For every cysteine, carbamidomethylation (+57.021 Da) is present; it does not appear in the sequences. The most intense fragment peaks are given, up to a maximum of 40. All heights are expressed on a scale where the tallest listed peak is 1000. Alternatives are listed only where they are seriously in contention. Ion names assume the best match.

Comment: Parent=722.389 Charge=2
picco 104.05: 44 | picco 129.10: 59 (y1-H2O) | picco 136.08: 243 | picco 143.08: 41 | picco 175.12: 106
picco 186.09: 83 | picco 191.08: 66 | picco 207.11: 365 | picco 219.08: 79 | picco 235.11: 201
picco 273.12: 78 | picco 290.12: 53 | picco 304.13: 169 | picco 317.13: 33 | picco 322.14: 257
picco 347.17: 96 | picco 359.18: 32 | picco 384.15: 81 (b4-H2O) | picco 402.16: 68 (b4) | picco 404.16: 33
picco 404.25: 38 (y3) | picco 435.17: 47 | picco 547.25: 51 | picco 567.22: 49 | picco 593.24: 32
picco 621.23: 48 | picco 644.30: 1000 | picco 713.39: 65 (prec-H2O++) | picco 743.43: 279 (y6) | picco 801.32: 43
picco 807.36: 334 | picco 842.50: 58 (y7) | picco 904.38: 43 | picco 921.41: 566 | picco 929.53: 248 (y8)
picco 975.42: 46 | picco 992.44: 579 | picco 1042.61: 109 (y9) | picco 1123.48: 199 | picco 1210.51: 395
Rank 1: ESGQISVPEIKEK
Match confidence: 90%
Theoretical neutral mass: 1442.7617 Da; Explained intensity: 16%; Backbone bonds with an ion: 5 of 12; Stretches of unproven order: E1-Q4, P8-I10, K11-K13
Probably co-isolated: AYSMANYPAEGDR, 2+, precursor 722.81. Ions: y1 175.12, b2 235.11, b3 322.14, y3 347.17, y5 547.25, y6 644.30, b7 801.32, y7 807.36, y8 921.41, y9 992.44, y10 1123.48, y11 1210.51

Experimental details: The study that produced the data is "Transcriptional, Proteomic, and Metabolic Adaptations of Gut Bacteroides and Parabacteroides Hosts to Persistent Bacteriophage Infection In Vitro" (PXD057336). Proteins were cut into peptides with trypsin. Note that the data were acquired on Orbitrap Exploris 480 with HCD fragmentation.